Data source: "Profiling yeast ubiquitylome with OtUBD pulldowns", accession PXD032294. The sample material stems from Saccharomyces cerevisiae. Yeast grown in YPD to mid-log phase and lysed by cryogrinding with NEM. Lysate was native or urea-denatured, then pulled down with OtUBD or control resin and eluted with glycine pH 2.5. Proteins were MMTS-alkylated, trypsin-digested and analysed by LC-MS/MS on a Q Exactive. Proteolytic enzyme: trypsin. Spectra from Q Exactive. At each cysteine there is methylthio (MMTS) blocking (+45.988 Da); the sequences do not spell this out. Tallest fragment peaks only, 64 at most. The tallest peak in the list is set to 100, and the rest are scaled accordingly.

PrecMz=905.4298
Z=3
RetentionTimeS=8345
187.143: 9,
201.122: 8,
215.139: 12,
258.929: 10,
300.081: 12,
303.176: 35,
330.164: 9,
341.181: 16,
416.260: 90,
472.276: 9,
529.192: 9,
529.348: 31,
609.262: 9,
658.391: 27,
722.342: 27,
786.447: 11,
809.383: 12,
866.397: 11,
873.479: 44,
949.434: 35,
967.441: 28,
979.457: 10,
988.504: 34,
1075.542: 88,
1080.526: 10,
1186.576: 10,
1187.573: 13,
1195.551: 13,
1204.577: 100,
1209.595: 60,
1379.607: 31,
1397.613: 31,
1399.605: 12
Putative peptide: DIHGADLSGTIDDSIESDSQEILQR
ID confidence: 0.99
Elemental formula: C111H180N32O47
Error: -0.1 ppm
Backbone bonds with an ion: 17 of 24
From protein: Ubiquitin ligase-binding protein BUL1 (BUL1, P48524)
Species: Saccharomyces cerevisiae
Annotated peaks: y2 303.176, y3 416.260, y4 529.348, y5 658.391, y6 786.447, y7 873.479, y8 988.504, y9 1075.542, y10 1204.577, b6 609.262, b7 722.342, b8 809.383, b9 866.397, b10 967.441, b11 1080.526, b12 1195.551, b14 1397.613, y10-H2O 1186.576, y10-NH3 1187.573, b10-H2O 949.434, b14-H2O 1379.607, a2 201.122, TI-CO internal 187.143, TI internal 215.139, TID internal 330.164